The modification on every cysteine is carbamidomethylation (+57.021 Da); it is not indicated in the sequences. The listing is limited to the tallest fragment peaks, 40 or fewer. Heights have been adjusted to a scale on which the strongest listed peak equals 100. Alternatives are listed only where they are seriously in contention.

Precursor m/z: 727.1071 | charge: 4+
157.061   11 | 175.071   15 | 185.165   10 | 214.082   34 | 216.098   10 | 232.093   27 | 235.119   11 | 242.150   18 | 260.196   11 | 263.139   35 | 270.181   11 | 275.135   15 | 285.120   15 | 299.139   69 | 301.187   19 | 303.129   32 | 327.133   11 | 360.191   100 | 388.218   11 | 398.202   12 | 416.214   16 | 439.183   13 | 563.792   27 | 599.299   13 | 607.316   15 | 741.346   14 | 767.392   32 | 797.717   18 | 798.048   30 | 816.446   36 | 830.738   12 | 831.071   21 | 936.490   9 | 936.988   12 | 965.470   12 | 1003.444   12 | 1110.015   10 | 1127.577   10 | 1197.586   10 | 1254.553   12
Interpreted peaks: y2 +LK = 260.20, y8 = 816.45, y11 +PHM(+15.99) = 1197.59, y11++ = 599.30, y22+++ = 797.72, y23+++ +V = 830.74, b2 +SS = 175.07, b3 +G = 232.09, b4 +A = 303.13, b5 +L = 416.21, b2-H2O = 157.06, b3-H2O = 214.08, b4-H2O = 285.12, b5-H2O = 398.20, a4 = 275.14, a5 = 388.22, internal SGA = 216.10, internal GAL = 242.15, internal LVG = 270.18, y22+++ M+1 = 798.05, y23+++ M+1 = 831.07
Match: SSGALVGLYQDGKTEMAPHM(+15.99)PTSEAALK
Probability: 90%
PTMs: oxidation on M20; Elemental formula: C124H201N33O43S2; Error: -0.2 ppm; Cleavages seen: 8 of 27; Organism: Ruegeria pomeroyi; Observed mass: 2904.399 Da

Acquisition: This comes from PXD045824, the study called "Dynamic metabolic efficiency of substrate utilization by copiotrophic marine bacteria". Species in the dataset: Alteromonas macleodii and Ruegeria pomeroyi DSS-3. enzyme=trypsin. Tandem mass spectra were obtained on Orbitrap Fusion.